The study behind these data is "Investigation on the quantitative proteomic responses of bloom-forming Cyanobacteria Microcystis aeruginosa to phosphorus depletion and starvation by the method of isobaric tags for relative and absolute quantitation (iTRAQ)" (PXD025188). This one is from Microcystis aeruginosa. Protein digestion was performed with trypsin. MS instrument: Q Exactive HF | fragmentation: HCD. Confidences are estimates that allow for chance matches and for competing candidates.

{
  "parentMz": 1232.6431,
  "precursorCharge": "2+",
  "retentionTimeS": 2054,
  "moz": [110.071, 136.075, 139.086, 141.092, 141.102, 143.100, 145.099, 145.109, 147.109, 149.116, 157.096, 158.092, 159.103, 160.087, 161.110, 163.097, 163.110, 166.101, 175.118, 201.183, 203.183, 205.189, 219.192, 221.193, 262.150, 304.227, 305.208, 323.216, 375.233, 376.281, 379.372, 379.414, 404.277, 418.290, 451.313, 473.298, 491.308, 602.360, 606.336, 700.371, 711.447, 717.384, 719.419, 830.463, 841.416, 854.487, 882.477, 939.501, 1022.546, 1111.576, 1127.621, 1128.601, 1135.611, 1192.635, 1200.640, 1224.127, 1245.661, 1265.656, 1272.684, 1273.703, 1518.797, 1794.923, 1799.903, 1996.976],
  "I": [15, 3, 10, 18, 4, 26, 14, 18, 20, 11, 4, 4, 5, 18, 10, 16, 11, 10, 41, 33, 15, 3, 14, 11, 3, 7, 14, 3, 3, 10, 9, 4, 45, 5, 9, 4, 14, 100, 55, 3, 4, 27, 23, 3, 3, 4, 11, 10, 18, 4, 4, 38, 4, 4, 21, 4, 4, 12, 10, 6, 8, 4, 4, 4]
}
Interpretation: [iTRAQ8plex]-VSDLYGM[Oxidation]IHPNSLN[Deamidated]NLTVR
Confidence in the match: 0.98
Molecular formula: C100[13C]7H174N29[15N]O34S; Calculated mass: 2463.2735 Da; Matched intensity: 57%; Bond coverage: 13 of 18; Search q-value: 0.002; Source protein: Peroxiredoxin (MAE_36510, B0JNP3); Organism: Microcystis aeruginosa; Measured neutral mass: 2463.272 Da
Interpreted peaks: 602.36: y5; 606.34: b3; 404.28: b1; 175.12: y1; 1128.60: y10; 717.38: y6; 719.42: b4; 1200.64: precursor-CH4SO 2+; 110.07: imm(H); 305.21: intact tag; 491.31: b2; 1265.66: y11; 882.48: b5; 376.28: a1; 1272.68: b9-CH4SO; 939.50: b6; 1518.80: y14-CH4SO; 854.49: a5; 158.09: y1-NH3; 1111.58: y10-NH3; 473.30: b2-H2O; 1224.13: precursor-NH3 2+; 830.46: y7; 375.23: y3; 700.37: y6-NH3; 136.08: imm(Y)